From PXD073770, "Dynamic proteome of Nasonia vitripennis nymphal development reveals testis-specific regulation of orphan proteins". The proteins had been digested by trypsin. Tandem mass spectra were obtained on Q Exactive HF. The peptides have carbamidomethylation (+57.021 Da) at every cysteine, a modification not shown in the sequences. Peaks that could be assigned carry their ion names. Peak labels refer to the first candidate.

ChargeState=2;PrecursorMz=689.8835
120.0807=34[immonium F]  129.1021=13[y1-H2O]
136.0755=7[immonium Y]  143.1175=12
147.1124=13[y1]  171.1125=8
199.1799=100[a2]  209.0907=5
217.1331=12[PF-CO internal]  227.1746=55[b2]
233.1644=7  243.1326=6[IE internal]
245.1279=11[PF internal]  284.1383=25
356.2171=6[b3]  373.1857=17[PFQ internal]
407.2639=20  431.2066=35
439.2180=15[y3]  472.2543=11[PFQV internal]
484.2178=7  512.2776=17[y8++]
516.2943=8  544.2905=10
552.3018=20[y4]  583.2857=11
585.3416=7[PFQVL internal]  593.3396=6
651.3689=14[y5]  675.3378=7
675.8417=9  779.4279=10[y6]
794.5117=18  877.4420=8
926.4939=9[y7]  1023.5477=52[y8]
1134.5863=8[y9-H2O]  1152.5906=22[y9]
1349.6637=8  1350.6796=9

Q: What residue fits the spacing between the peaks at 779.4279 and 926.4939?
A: The gap comes to 147.0660. The residue that fits is phenylalanine (F), residue mass 147.0684.

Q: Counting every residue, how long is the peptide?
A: Its length is 11 residues.

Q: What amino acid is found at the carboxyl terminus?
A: K (lysine).

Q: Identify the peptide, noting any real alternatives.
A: LIEPFQVLYEK (confidence 0.99)

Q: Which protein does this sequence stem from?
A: Peptidase M24 domain-containing protein (A0A7M7Q978), residues 299 to 309.

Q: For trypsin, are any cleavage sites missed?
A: No, none.

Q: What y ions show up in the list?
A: y1, y3, y4, y5, y6, y7, y8 and y9.